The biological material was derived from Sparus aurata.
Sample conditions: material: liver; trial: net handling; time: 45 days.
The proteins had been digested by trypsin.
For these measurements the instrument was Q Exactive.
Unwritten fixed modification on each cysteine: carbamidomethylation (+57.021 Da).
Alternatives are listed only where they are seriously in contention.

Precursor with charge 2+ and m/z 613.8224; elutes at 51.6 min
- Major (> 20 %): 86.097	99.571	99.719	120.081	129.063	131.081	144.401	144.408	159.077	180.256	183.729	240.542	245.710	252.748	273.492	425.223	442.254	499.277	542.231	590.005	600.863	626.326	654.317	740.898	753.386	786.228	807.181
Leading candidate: SATTLVQSYTR
Reliability: very likely
Modified residues: none; Calculated monoisotopic mass: 1225.6303 Da; Mass error: -0.0 ppm; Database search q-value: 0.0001; From protein: Unconventional myosin-Ib (MYO1B, A0A671UZT9); Protein positions: 749-759; Observed mass: 1225.630 Da; Order not fixed by the main ion series: S1-A2, T3-L5, Q7-R11
Peak annotations: 654.32 y5, 86.10 immonium L/I, 753.39 y6, 159.08 b2, 131.08 a2, 425.22 y7-NH3++